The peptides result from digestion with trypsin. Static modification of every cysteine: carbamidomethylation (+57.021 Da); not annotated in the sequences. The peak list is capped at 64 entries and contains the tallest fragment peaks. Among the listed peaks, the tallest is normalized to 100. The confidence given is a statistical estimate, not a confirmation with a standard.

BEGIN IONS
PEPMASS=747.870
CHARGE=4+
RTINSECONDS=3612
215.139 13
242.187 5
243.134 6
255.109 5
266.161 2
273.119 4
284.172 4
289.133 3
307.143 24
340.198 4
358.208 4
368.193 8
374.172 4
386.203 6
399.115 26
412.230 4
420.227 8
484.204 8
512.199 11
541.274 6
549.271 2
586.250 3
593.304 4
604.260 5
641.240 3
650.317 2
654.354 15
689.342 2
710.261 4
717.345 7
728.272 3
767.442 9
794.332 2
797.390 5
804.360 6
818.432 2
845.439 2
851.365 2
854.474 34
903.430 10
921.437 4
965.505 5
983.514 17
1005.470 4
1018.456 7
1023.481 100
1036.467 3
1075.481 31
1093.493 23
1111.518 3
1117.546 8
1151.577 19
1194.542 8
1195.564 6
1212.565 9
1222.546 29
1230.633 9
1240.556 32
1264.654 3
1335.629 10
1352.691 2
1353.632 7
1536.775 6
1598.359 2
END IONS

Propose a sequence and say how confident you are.
ELAQQHDVDGFLVGGASLKPEFTEICK 0.90

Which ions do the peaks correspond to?
307.143 [y2] | 420.227 [y3] | 549.271 [y4] | 650.317 [y5] | 797.390 [y6] | 1023.481 [y8] | 1151.577 [y9] | 1264.654 [y10] | 1536.775 [y14] | 818.432 [y15(2+)] | 243.134 [b2] | 921.437 [b8] | 1036.467 [b9] | 1093.493 [b10] | 1240.556 [b11] | 1353.632 [b12] | 983.514 [b19(2+)] | 289.133 [y2-18] | 1005.470 [y8-18] | 689.342 [b6-18] | 804.360 [b7-18] | 903.430 [b8-18] | 1018.456 [b9-18] | 1075.481 [b10-18] | 1222.546 [b11-18] | 1335.629 [b12-18] | 215.139 [a2] | 1212.565 [a11] | 242.187 [int LK] | 273.119 [int GGAS] | 374.172 [int PEF] | 604.260 [int PEFTE] | 717.345 [int PEFTEI]

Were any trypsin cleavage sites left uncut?
No missed cleavages.

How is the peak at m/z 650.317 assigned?
The peak at m/z 650.317 is the ion y5, which here means the last 5 residues (TEICK), charge 1+.